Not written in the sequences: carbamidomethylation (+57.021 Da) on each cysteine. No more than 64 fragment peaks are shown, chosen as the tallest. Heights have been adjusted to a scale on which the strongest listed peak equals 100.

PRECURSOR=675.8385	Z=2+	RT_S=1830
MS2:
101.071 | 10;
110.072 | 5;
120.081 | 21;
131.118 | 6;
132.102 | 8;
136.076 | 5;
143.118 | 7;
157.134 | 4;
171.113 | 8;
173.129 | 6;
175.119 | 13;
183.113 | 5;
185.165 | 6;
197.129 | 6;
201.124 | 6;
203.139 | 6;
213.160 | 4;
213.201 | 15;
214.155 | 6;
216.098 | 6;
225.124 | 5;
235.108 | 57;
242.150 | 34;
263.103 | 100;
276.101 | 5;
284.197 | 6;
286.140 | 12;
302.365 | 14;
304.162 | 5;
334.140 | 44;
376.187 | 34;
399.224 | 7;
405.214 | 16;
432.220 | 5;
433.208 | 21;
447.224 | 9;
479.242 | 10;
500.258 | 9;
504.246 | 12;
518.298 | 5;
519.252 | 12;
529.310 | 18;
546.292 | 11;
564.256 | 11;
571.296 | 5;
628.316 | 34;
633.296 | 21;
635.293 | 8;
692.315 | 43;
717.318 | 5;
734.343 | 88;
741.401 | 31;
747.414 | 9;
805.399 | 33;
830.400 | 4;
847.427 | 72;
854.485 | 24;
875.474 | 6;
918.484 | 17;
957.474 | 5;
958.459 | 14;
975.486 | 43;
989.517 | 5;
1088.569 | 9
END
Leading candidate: DFLQITNSQER (prob. 99%)
Calculated monoisotopic mass: 1349.6575 Da
Marked peaks: 175.119 -> y1; 304.162 -> y2; 432.220 -> y3; 519.252 -> y4; 633.296 -> y5; 734.343 -> y6; 847.427 -> y7; 975.486 -> y8; 1088.569 -> y9; 263.103 -> b2; 376.187 -> b3; 504.246 -> b4; 717.318 -> y6-NH3; 830.400 -> y7-NH3; 957.474 -> y8-H2O; 958.459 -> y8-NH3; 479.242 -> y8-H2O++; 235.108 -> a2; 214.155 -> internal LQ-CO; 216.098 -> internal TN; 242.150 -> internal LQ; 101.071 -> Imm-Q; 120.081 -> Imm-F

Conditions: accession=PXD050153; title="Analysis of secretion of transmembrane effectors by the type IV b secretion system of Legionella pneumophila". The origin of the sample is Legionella pneumophila. Peptides were produced with trypsin as the protease. Instrument: Q Exactive; fragmentation: HCD.